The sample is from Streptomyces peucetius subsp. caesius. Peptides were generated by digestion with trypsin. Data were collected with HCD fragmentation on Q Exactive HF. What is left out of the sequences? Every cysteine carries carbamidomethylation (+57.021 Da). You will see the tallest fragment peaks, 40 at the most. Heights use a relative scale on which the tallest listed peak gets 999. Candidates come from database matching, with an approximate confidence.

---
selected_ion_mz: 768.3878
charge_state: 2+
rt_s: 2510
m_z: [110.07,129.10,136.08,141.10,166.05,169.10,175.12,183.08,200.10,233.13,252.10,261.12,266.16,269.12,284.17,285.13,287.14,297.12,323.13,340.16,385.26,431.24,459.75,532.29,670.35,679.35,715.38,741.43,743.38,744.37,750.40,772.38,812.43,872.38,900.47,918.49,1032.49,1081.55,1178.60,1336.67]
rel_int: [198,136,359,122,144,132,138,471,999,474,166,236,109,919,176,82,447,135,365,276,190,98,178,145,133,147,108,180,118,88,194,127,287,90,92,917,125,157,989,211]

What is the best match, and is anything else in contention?
AQSAPYPAAFTFHK (99%)

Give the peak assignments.
m/z 284.17: y2
m/z 431.24: y3
m/z 532.29: y4
m/z 679.35: y5
m/z 750.40: y6
m/z 918.49: y8
m/z 459.75: y8++
m/z 1081.55: y9
m/z 1178.60: y10
m/z 1336.67: y12
m/z 200.10: b2
m/z 287.14: b3
m/z 129.10: y1-H2O
m/z 266.16: y2-H2O
m/z 900.47: y8-H2O
m/z 183.08: b2-NH3
m/z 269.12: b3-H2O
m/z 340.16: b4-H2O
m/z 141.10: int AP-CO
m/z 169.10: int AP
m/z 233.13: int PY-CO
m/z 261.12: int PY
m/z 285.13: int FH
m/z 110.07: immonium H
m/z 136.08: immonium Y

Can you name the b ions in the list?
b2 and b3.

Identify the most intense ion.
Assignment for m/z 200.10: b2, i.e. the first 2 residues (AQ), charge 1+.

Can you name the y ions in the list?
y2, y3, y4, y5, y6, y8, y9, y10 and y12.